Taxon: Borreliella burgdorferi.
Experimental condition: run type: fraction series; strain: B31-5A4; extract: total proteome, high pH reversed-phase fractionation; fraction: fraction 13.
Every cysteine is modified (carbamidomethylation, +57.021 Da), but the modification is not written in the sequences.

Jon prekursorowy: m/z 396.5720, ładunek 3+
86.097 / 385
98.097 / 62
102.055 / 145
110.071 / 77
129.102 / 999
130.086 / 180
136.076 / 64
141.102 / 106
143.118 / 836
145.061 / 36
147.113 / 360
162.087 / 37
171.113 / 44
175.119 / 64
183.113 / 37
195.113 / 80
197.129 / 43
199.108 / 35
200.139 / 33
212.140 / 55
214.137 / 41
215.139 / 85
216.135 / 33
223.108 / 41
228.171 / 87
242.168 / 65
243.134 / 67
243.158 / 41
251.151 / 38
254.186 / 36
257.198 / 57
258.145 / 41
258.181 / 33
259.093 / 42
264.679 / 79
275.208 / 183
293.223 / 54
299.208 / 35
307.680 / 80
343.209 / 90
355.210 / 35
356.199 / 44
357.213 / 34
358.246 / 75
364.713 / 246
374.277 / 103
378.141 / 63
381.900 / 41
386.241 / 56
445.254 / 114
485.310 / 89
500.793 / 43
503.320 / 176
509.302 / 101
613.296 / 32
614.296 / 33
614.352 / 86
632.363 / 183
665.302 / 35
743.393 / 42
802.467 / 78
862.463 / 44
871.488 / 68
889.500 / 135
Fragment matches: 147.113 (y1 +K) | 889.500 (y8) | 445.254 (y8(2+)) | 509.302 (y9(2+) +K) | 171.113 (b1 +(+42.01)-K) | 299.208 (b2 +K) | 258.145 (b4(2+) +DT) | 614.352 (b5 +V) | 307.680 (b5(2+)) | 129.102 (y1-H2O) | 130.086 (y1-NH3) | 871.488 (y8-H2O) | 500.793 (y9-NH3(2+)) | 141.102 (b2-H2O(2+)) | 199.108 (b3-NH3(2+)) | 143.118 (a1) | 386.241 (a3) | 86.097 (immonium L/I)
Peptide matches: {"(+42.01)-KKDTVINSLK": "99%"}
PTMs: acetylation on the N-terminus | Elemental formula: C52H94N14O17 | Monoisotopic mass: 1186.6921 Da | Precursor mass error: +1.7 ppm | Order taken from the database: D3-T4, I6-L9